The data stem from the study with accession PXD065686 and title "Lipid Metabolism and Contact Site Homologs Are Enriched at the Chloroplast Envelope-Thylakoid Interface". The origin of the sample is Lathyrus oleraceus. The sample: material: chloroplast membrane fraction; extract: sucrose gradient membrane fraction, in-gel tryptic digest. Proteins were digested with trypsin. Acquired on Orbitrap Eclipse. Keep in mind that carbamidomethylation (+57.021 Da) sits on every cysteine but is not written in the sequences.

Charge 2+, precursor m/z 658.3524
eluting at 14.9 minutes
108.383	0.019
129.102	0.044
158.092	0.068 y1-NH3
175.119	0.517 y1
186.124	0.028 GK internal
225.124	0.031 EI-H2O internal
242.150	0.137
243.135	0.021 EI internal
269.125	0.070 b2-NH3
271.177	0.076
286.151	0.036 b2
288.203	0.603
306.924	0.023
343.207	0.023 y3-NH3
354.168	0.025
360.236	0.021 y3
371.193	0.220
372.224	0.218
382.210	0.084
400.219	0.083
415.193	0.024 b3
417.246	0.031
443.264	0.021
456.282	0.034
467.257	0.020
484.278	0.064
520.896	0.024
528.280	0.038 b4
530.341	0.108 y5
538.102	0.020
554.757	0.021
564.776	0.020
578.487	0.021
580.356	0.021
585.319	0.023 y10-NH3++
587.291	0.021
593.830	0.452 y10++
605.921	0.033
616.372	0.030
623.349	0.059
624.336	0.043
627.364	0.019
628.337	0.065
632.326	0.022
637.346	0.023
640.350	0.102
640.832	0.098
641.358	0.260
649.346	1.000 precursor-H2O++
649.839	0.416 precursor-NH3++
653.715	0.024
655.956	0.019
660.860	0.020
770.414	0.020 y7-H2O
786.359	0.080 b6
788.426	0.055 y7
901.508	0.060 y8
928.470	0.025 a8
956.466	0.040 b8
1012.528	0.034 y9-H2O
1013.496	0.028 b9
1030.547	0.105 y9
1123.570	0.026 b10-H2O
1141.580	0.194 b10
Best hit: EREIEEGIGKR
Confidence: firm, 99%
Modifications: none | Mass error: +0.8 ppm | Share of listed intensity explained: 57% | Bonds covered: 8 of 10 | Source protein: Large ribosomal subunit protein uL29c (KIW84_071468, A0A9D4ZW27) | Location: 116-126 | Stretches of unproven order: G7-I8